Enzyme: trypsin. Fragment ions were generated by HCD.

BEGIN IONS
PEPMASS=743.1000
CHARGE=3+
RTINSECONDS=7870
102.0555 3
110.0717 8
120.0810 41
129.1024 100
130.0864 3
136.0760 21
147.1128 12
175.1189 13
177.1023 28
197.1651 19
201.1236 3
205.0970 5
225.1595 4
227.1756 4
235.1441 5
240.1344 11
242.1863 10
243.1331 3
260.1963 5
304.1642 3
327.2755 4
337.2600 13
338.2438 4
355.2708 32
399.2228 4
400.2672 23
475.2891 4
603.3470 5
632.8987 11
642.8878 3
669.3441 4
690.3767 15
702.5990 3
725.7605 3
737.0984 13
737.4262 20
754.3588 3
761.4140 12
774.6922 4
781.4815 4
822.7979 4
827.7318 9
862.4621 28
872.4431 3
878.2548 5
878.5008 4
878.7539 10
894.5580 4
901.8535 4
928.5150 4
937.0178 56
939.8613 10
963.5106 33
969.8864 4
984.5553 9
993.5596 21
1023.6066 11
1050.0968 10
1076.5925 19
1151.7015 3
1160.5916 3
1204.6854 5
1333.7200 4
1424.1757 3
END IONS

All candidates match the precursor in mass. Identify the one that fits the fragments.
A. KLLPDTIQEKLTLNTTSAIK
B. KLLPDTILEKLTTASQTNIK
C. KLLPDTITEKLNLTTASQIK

The answer is B. Counting the matched b and y ions gives 9 for A, 22 for B and 10 for C.

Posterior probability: 0.99
Assigned peaks:
129.1024  y1-H2O
937.0178  y17^2+
963.5106  y9
355.2708  b3
862.4621  y8
993.5596  y18^2+
737.4262  prec-NH3^3+
1076.5925  y10
690.3767  y6
737.0984  prec-H2O^3+
337.2600  b3-H2O
147.1128  y1
761.4140  y7
632.8987  b11^2+
1023.6066  b9
1050.0968  y19^2+
242.1863  b2
984.5553  b18^2+
603.3470  y5
260.1963  y2
1204.6854  y11
227.1756  LL internal
338.2438  b3-NH3
475.2891  y4
1333.7200  y12
327.2755  a3
781.4815  b7
894.5580  b8
225.1595  b2-NH3
669.3441  PDTILE internal
102.0555  imm E
1151.7015  b10
243.1331  LE internal
130.0864  y1-NH3